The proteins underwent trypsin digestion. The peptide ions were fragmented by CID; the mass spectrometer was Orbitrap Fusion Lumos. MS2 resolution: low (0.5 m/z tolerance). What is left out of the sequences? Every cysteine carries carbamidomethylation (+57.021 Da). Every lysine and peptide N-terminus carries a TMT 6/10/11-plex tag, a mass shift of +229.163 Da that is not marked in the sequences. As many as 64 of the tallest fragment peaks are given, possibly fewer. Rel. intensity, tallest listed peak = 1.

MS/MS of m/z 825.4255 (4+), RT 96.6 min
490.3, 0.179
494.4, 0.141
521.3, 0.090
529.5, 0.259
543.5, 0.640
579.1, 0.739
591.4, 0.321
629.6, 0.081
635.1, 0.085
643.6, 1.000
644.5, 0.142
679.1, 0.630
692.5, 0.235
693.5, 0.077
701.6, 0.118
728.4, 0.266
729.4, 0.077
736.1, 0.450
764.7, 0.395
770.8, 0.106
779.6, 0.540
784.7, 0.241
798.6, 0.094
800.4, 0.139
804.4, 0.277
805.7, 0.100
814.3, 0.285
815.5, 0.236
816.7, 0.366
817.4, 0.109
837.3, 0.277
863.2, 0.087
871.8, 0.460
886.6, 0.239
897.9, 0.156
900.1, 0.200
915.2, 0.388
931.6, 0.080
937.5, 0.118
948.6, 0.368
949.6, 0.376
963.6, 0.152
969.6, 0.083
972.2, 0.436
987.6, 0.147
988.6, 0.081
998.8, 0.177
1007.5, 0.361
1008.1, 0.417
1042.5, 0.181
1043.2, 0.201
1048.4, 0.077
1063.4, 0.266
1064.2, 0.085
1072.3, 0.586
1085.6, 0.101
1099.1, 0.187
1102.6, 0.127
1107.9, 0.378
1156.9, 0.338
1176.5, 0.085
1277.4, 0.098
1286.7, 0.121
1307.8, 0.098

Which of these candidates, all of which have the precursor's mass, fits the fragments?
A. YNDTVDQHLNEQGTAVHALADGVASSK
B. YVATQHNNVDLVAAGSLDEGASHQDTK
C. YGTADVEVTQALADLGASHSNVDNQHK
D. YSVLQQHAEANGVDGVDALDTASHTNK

Choice D (YSVLQQHAEANGVDGVDALDTASHTNK). Matching the b and y ions to the spectrum gives 7 for A, 6 for B, 3 for C and 37 for D.

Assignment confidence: firm
Identified fragments:
| m/z | ion |
|---|---|
| 490.3 | y2 |
| 494.4 | y7++ |
| 543.5 | b7++ |
| 579.1 | b8++ |
| 591.4 | y3 |
| 643.6 | b9++ |
| 679.1 | b10++ |
| 692.5 | b4 |
| 693.5 | b4 isotope |
| 701.6 | y11++ |
| 728.4 | y4 |
| 729.4 | y4 isotope |
| 736.1 | b11++ |
| 764.7 | b12++ |
| 779.6 | y13++ |
| 784.7 | y21+++ |
| 815.5 | y5 |
| 837.3 | y14++ |
| 871.8 | b14++ |
| 886.6 | y6 or y15++ |
| 900.1 | b15++ |
| 915.2 | y16++ |
| 931.6 | b6-NH3 |
| 937.5 | b25+++ |
| 948.6 | b6 |
| 949.6 | b16++ |
| 972.2 | y17++ |
| 987.6 | y7 |
| 988.6 | y7 isotope |
| 1007.5 | y18++ or b17++ |
| 1042.5 | b18++ |
| 1072.3 | y19++ |
| 1085.6 | b7 |
| 1102.6 | y8 |
| 1107.9 | y20++ |
| 1156.9 | b20++ |